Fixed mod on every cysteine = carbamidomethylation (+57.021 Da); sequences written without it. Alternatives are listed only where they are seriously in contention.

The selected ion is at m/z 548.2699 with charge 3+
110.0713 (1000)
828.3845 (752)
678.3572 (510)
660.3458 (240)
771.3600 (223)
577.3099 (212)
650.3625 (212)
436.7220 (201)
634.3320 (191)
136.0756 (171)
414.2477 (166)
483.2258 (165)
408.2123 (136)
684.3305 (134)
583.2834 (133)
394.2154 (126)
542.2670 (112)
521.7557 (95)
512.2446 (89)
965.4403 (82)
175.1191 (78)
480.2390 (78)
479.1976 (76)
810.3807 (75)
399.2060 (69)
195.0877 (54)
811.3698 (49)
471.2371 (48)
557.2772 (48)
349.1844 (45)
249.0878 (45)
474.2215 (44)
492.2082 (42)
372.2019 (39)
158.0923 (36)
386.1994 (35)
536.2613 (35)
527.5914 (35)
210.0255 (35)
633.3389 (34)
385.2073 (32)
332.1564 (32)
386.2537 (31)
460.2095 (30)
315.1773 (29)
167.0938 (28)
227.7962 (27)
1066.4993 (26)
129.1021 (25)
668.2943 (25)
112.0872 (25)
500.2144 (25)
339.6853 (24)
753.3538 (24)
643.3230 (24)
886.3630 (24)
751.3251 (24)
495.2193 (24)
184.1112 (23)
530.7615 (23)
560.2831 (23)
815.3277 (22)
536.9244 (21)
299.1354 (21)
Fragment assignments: 110.0713 -> imm(H); 112.0872 -> imm(R-NH3); 136.0756 -> imm(Y); 158.0923 -> b3^2; 167.0938 -> internal HG-CO; 175.1191 -> y1; 195.0877 -> internal HG; 315.1773 -> b3; 332.1564 -> y3-NH3; 339.6853 -> b6^2; 349.1844 -> y3; 386.2537 -> a4; 399.2060 -> b7-H2O^2; 408.2123 -> b7^2; 414.2477 -> b4; 436.7220 -> b8^2; 471.2371 -> b9-H2O^2; 474.2215 -> y9-H2O^2; 480.2390 -> b9^2; 483.2258 -> y9^2; 495.2193 -> y4-NH3; 512.2446 -> y4; 521.7557 -> b10-H2O^2; 530.7615 -> b10^2; 542.2670 -> p-H2O^3; 557.2772 -> b11-H2O^2; 560.2831 -> b5-NH3; 577.3099 -> b5; 583.2834 -> y5; 650.3625 -> a6; 660.3458 -> b6-H2O; 678.3572 -> b6; 684.3305 -> y6; 753.3538 -> y7-H2O; 771.3600 -> y7; 810.3807 -> y8-H2O; 828.3845 -> y8; 965.4403 -> y9; 1066.4993 -> y10
Best hit: RSAVYTHGSTAYSSR
ID confidence: very strong, 99%
Formula: C69H107N23O24
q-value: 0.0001
Protein: Myomesin-1 (Myom1, Q62234)
Species: Mus musculus
Observed mass: 1641.788 Da

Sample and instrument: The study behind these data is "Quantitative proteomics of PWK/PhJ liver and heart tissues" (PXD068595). Taxon: Mus musculus. Tissue powder lysed in guanidine hydrochloride, reduced, alkylated, trypsin digested, SPE desalted; nanoLC on 50 cm C18 column, Orbitrap Exploris 480, BoxCar DDA acquisition for individual samples; high-pH fractionated pooled library acquired by DDA. The digesting enzyme was trypsin. Precursors were fragmented using HCD; instrument: Orbitrap Exploris 480.